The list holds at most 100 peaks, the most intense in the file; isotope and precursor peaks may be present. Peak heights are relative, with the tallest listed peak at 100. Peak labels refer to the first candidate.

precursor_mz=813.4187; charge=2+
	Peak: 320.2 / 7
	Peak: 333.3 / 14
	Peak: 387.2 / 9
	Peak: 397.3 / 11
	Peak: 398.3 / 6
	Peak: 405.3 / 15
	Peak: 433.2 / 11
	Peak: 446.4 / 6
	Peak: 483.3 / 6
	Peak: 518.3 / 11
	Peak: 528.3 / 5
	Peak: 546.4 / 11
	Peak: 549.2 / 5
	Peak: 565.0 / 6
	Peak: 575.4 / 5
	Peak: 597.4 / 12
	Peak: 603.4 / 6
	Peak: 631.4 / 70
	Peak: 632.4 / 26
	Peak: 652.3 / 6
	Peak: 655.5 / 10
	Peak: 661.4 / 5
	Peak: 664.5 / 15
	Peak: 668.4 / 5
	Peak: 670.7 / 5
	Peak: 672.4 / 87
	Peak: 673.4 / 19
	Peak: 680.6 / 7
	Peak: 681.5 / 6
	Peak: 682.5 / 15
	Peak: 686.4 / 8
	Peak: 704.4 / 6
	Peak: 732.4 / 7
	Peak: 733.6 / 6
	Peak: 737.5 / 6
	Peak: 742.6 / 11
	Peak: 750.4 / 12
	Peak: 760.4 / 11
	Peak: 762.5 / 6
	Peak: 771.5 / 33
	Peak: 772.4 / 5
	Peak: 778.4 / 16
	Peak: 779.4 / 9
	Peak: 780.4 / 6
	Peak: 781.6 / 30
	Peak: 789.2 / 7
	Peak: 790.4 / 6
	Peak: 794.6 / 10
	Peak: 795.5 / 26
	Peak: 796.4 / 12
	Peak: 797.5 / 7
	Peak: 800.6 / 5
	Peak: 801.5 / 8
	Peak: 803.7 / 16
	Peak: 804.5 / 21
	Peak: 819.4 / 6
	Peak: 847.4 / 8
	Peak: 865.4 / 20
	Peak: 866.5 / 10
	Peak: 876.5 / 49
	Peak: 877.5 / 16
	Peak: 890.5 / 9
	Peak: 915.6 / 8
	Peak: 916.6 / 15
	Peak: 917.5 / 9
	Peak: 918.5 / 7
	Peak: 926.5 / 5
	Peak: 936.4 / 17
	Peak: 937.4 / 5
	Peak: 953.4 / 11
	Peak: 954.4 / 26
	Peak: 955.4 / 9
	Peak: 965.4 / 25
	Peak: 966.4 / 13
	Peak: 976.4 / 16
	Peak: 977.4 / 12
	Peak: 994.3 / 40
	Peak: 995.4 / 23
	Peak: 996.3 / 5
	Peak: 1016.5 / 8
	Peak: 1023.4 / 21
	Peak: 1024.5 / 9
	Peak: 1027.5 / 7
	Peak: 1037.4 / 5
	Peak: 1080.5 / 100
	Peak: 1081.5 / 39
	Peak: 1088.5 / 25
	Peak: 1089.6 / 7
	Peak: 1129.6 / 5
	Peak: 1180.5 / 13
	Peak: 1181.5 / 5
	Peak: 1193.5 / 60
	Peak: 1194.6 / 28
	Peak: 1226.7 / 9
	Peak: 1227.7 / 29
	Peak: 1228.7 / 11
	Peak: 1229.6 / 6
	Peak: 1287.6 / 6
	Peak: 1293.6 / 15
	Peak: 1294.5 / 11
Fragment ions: b3 at 320.2, y3 at 333.3, b4 at 433.2, y4 at 446.4, a5 at 518.3, b5-H2O at 528.3, b5 at 546.4, y11++ at 597.4, b6 at 603.4, y6 at 672.4, y6 iso1 at 673.4, y13++ at 682.5, b7-H2O at 732.4, b7 at 750.4, b8-H2O at 789.2, y7-H2O at 801.5, p-H2O++ at 804.5, y7 at 819.4, y8 at 876.5, y8 iso1 at 877.5, b9-H2O at 936.4, b9-H2O iso1 at 937.4, b9 at 954.4, b9 iso1 at 955.4, y9 at 1023.4, y9 iso1 at 1024.5, y10 at 1080.5, y10 iso1 at 1081.5, b11 at 1180.5, b11 iso1 at 1181.5, y11 at 1193.5, y11 iso1 at 1194.6, b12 at 1293.6, b12 iso1 at 1294.5
Proposed sequence: FDGILGM[+15.9949]GFPEISVK
Chance of being right: 99%
PTMs: oxidation on M7
Chemical formula: C75H116N16O22S
Theoretical neutral mass: 1624.8171 Da
Mass error: +3.5 ppm
Matched intensity: 46%
Bonds covered: 10 of 14
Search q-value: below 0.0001
Neutral mass: 1624.823 Da

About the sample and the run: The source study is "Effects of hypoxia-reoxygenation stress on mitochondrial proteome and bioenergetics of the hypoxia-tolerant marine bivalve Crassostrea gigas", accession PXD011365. Biological source: Magallana gigas. Proteolysis was carried out with trypsin. The technique used to fragment the peptides was CID. Fragment tolerance: 0.5 m/z.